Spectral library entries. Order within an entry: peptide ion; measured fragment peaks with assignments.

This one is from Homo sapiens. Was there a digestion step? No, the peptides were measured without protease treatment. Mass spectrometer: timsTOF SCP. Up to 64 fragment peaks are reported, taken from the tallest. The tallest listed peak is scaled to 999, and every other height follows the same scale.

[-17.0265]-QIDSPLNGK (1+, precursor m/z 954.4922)
• 277.161,76
• 318.181,257 <y3>
• 325.194,252
• 348.121,165
• 385.210,86
• 397.210,89
• 409.173,214 <b4-18>
• 427.184,244 <b4>
• 440.214,111
• 456.204,79
• 478.232,137
• 493.174,107
• 506.227,362 <b5-18>
• 511.293,351 <y5-17>
• 524.234,463 <b5>
• 528.316,999 <y5>
• 530.236,109
• 543.241,112
• 548.250,81
• 563.256,94
• 565.268,172
• 572.286,245
• 581.266,91
• 584.258,154
• 589.295,140
• 598.328,194 <y6-17>
• 608.303,130
• 609.322,392
• 611.333,134
• 615.345,530 <y6>
• 633.261,144
• 636.295,109
• 637.306,498
• 650.284,76
• 660.265,82
• 671.295,142
• 673.287,77
• 678.269,139
• 681.297,124
• 699.377,98
• 705.369,210
• 706.345,92
• 708.388,144
• 714.367,92
• 726.317,294
• 751.361,180 <b7>
• 755.340,120
• 768.333,97
• 790.351,84
• 799.356,258
• 808.388,478 <b8>
• 838.451,140
• 839.402,280
• 841.340,99
• 881.510,168
• 909.431,164
• 909.543,200
• 919.471,189
• 925.534,811
• 926.452,589
• 927.404,140
• 936.504,345
• 937.468,611 <precursor-17>
• 956.392,110
Confidence in the match: confident

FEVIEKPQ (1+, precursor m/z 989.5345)
• 240.135,190
• 244.130,77 <y2>
• 277.120,158 <b2>
• 307.168,65
• 337.184,41
• 342.203,141 <internal EVI>
• 353.221,32 <internal IEK-18>
• 360.166,36
• 365.112,42
• 371.234,142 <internal IEK>
• 372.225,244 <y3>
• 376.188,891 <b3>
• 376.276,33
• 406.166,76
• 428.225,71
• 459.145,42
• 461.277,306 <a4>
• 470.301,130 <internal VIEK>
• 472.249,62
• 477.235,80
• 483.258,59 <y4-18>
• 487.224,36
• 489.270,486 <b4>
• 492.189,35
• 501.268,296 <y4>
• 505.233,236
• 509.268,34
• 511.259,48
• 513.254,36
• 515.277,37
• 517.212,38
• 517.276,39
• 519.243,168
• 545.317,45
• 559.290,34
• 565.206,48
• 573.295,122
• 581.244,34
• 590.320,337 <a5>
• 600.315,77
• 612.293,35
• 614.340,102
• 618.313,999 <b5>
• 624.249,139
• 655.180,34
• 692.339,33
• 704.300,59
• 714.426,78
• 720.291,85
• 721.372,34
• 733.256,51
• 746.409,629 <b6>
• 812.416,32
• 832.440,33
• 901.399,97
• 904.408,38
• 912.827,51
• 924.401,43
• 947.519,33
• 953.480,37
• 960.568,76
• 962.514,61
• 970.541,34
• 971.504,150
Confidence in the match: confident

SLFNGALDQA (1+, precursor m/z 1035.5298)
• 312.128,96
• 319.145,295 <internal FNG>
• 330.187,117
• 333.142,179 <y3>
• 345.154,140
• 348.196,170 <b3>
• 357.181,208 <internal LDQ>
• 374.205,200
• 390.175,100 <internal FNGA>
• 408.190,163
• 417.145,102
• 426.197,169
• 428.221,92 <y4-18>
• 432.244,100
• 446.227,218 <y4>
• 455.221,104
• 462.234,166 <b4>
• 471.219,329
• 475.253,187
• 484.271,126
• 485.240,279
• 487.234,173
• 502.233,363 <b5-17>
• 503.248,220
• 517.267,150 <y5>
• 519.257,400 <b5>
• 527.261,118
• 528.245,267
• 545.273,511
• 554.273,148
• 556.287,460
• 562.300,296 <a6>
• 566.236,105
• 572.284,238 <b6-18>
• 573.271,999 <b6-17>
• 590.296,596 <b6>
• 599.289,104
• 602.249,93
• 618.292,395
• 658.360,396
• 668.339,221
• 670.312,100 <y7-18>
• 671.308,163 <y7-17>
• 685.367,183 <b7-18>
• 686.354,629 <b7-17>
• 688.326,368 <y7>
• 703.379,566 <b7>
• 705.312,108
• 728.345,160
• 746.363,110
• 764.368,109
• 772.403,128
• 783.368,96
• 799.389,134
• 800.387,196 <b8-18>
• 818.409,680 <b8>
• 835.420,258
• 858.409,100
• 890.369,105
• 941.453,110
• 946.465,269 <b9>
• 1001.468,142
• 1017.509,405 <precursor-18>
• 1018.482,138 <precursor-17>
Confidence in the match: confident

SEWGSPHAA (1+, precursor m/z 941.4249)
• 207.128,82
• 253.132,88
• 270.136,111
• 298.155,264 <y3>
• 308.138,110
• 319.115,148
• 331.141,245 <internal WGS>
• 332.149,74 <internal WGS M+1>
• 340.154,106
• 381.195,113
• 395.205,680 <y4>
• 452.193,160
• 460.180,59 <b4>
• 466.261,194
• 471.179,104
• 482.247,65 <y5>
• 492.162,146
• 499.074,180
• 503.194,105
• 520.439,65
• 529.202,118 <b5-18>
• 539.257,439 <y6>
• 547.246,192
• 548.238,60
• 565.258,153
• 609.298,105
• 618.285,133
• 637.308,86
• 644.265,155 <b6>
• 693.413,119
• 708.317,94
• 709.320,251
• 724.459,140
• 725.339,672 <y7>
• 727.290,159
• 735.321,128
• 740.408,133
• 746.251,97
• 766.332,152
• 771.400,85
• 781.339,999 <b7>
• 783.883,59
• 786.418,204
• 788.216,132
• 799.312,93
• 806.359,102
• 824.374,92 <a8>
• 834.344,111 <b8-18>
• 835.353,244
• 852.370,679 <b8>
• 855.397,167
• 877.366,247
• 890.393,116
• 905.463,122
• 907.378,127
• 911.407,115
• 912.486,231
• 915.487,127
• 922.458,196
• 924.406,175 <precursor-17>
• 925.331,109
• 943.524,439
• 944.732,77
• 946.058,98
Confidence in the match: confident

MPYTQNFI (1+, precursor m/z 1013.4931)
• 230.114,86 <internal TQ>
• 344.161,207 <internal TQN>
• 362.175,243 <internal PYT>
• 374.161,92
• 392.167,447 <b3>
• 393.185,163
• 422.238,66
• 446.206,121
• 448.192,64
• 458.208,91
• 462.237,101
• 463.221,68
• 465.217,73 <a4>
• 472.220,214
• 475.203,276 <b4-18>
• 489.200,76
• 490.228,566 <internal PYTQ>
• 493.212,560 <b4>
• 503.261,99 <y4-18>
• 504.234,136 <y4-17>
• 507.236,67
• 510.240,181
• 521.269,179 <y4>
• 535.326,140
• 545.265,78
• 559.250,87
• 561.272,102
• 577.245,116
• 585.309,107
• 586.247,168
• 593.275,191 <a5>
• 603.259,394 <b5-18>
• 604.272,181 <internal PYTQN>
• 605.294,325 <y5-17>
• 621.272,763 <b5>
• 622.301,75 <y5>
• 638.297,69
• 654.292,112
• 670.391,186
• 673.267,119
• 690.294,239
• 698.390,652
• 700.283,111
• 706.318,124
• 718.291,298 <b6-17>
• 723.332,176
• 734.316,107
• 735.314,781 <b6>
• 751.344,213 <internal PYTQNF>
• 753.333,86
• 768.374,79 <y6-17>
• 789.361,75
• 837.365,209
• 854.391,325 <a7>
• 864.389,114 <b7-18>
• 865.366,277 <b7-17>
• 882.407,999 <b7>
• 888.311,63
• 900.487,149
• 978.448,85
• 995.507,123
• 996.461,298 <precursor-17>
• 1015.623,76
• 1021.383,65
Confidence in the match: confident